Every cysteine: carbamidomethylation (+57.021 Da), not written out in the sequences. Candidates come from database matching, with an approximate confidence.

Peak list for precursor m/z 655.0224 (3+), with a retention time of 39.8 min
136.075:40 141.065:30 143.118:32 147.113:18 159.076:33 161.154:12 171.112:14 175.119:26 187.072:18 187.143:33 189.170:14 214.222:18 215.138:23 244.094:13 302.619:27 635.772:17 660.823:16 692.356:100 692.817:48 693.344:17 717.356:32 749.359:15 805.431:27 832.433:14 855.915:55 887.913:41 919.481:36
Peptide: LTKNEVLM[+15.9949]VNIGSTATGAK, fairly high
PTMs: oxidation on M8
Formula: C83H147N23O29S
Bonds covered: 5 of 18
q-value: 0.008
Protein match: Eukaryotic translation initiation factor 2 subunit gamma (ASPBRDRAFT_66284, A0A1L9UHY7)
Organism: Aspergillus brasiliensis
Residues the ladder does not order: L1-T2, K3-V9, G12-A18
Peak labels: 147.113 is y(1)+, 187.143 is a(2)+, 215.138 is b(2)+, 692.356 is y(8)+, 805.431 is y(9)+, 919.481 is y(10)+

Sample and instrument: The material is from Aspergillus brasiliensis CBS 101740. Recorded for this sample: strain: CBS 101740; material: conidia; treatment: untreated control; dose: 0 J/cm2. Enzyme: trypsin. Instrument for these spectra: Q Exactive HF.